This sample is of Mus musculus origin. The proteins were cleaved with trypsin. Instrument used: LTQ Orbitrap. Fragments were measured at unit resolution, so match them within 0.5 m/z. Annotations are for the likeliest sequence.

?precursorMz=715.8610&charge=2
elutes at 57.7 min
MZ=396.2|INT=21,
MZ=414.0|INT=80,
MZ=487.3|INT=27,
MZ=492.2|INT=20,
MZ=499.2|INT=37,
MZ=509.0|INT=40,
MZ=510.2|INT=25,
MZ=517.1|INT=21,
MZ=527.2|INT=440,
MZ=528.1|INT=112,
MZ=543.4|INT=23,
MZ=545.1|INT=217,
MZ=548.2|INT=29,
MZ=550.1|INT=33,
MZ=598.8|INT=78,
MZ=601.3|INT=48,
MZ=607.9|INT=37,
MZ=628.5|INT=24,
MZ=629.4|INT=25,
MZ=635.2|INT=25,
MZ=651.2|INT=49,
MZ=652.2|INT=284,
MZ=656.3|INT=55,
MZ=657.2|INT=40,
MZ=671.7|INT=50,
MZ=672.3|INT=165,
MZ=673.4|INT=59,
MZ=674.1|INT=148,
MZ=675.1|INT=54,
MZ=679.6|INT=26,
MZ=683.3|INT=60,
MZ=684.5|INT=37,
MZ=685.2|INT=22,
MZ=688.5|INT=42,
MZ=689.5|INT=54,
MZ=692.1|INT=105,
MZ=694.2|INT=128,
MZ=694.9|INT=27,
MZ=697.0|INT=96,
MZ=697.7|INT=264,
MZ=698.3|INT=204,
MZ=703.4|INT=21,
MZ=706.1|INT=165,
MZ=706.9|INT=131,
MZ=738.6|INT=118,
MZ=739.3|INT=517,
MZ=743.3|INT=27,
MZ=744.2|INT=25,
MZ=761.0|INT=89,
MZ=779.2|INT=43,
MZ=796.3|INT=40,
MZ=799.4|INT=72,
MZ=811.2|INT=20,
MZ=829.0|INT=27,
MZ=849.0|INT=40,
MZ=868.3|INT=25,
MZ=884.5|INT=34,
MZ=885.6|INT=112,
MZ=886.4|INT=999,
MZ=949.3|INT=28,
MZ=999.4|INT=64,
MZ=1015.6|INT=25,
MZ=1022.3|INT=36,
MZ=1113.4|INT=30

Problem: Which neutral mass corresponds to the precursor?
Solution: 1429.707 Da. Working: subtract the proton mass 1.00728 from the m/z, then multiply by 2.

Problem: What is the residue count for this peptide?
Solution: Number of residues: 13.

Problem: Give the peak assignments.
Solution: y6 652.2, y7 +S 739.3, y8 +F 886.4, y9 +I 999.4, y10 +N 1113.4, b5 545.1, b7 +FS 779.2, y6-NH3 635.2, y8-H2O 868.3, b4-H2O 414.0, b5-H2O 527.2, b6-H2O 674.1, a5 517.1

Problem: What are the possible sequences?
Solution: ESTNIFSPSDSLK(+6.02) [0.99]

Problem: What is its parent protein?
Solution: Ataxin-10 (Atxn10, P28658), residues 346 to 358.

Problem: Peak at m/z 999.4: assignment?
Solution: m/z 999.4 represents y9, namely the last 9 residues (IFSPSDSLK), charge 1+.